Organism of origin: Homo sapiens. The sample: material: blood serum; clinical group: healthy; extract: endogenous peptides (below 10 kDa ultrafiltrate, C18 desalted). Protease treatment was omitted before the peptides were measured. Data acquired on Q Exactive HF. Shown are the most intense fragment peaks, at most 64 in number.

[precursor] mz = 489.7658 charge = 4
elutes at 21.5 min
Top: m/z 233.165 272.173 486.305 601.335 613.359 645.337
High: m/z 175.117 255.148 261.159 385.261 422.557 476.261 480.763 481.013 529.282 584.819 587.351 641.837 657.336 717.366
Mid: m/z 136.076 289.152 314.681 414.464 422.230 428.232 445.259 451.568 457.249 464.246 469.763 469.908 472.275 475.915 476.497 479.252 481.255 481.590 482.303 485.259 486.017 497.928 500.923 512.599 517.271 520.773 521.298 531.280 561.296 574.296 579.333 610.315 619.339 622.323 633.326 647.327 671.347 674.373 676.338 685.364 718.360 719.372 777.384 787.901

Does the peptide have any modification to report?
Negative.

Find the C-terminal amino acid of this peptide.
Arginine [R].

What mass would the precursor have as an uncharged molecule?
1955.034 Da, i.e. (m/z − 1.00728) × 4.

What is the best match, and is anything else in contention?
{"ESVRRPWEKNSTTLPR": "99%"}

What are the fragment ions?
{"175.12": "y1", "272.17": "y2", "385.26": "y3", "486.31": "y4", "587.35": "y5", "674.37": "y6", "314.68": "b5++", "520.77": "b8++", "584.82": "b9++", "641.84": "b10++", "428.23": "b10+++", "685.36": "b11++", "255.15": "y2-NH3", "633.33": "b10-NH3++", "676.34": "b11-H2O++", "777.38": "b13-H2O++", "485.26": "parent-H2O++++"}

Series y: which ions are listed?
y1, y2, y3, y4, y5 and y6.

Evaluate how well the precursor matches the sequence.
With a calculated m/z of 489.7657, the error comes to +0.2 ppm.

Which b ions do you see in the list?
b5, b8, b9, b10 and b11.